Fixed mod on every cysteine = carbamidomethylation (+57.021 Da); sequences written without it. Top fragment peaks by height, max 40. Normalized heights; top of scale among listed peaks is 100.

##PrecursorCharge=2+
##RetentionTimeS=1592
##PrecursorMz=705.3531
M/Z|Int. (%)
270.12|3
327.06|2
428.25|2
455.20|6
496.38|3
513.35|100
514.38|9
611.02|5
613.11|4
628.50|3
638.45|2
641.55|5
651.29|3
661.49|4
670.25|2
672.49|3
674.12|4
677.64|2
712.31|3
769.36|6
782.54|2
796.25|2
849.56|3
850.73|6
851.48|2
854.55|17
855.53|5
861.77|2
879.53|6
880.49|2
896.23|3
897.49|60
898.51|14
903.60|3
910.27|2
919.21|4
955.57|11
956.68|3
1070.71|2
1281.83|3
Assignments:
mz,ion
513.35,y4
628.50,y5
854.55,y7
955.57,y8
1070.71,y9
613.11,y11^2
1281.83,y12
641.55,y12^2
455.20,b5
782.54,b8
897.49,b9
496.38,y4-NH3
879.53,b9-H2O
514.38,y4+i
855.53,y7+i
898.51,b9+i
956.68,y8+i
Candidate sequences:
1) KGPGDTPEDPLQR (prob. 99%)
Elemental formula: C59H96N18O22; Error: -2.1 ppm; Explained intensity: 79%; Cleavages seen: 7 of 12; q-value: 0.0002; Measured neutral mass: 1408.692 Da; Order not fixed by the main ion series: P3-G4, P7-E8, P10-R13

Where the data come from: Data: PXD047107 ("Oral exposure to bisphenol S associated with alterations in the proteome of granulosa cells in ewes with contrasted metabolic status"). Organism: Ovis aries. Sample conditions: strain: Ile-de-France; material: granulosa cells from preovulatory follicles; fraction: gel band 1. Cleaved with trypsin. Acquisition was done on LTQ Orbitrap Velos. Expect fragment mass errors of up to 0.5 m/z.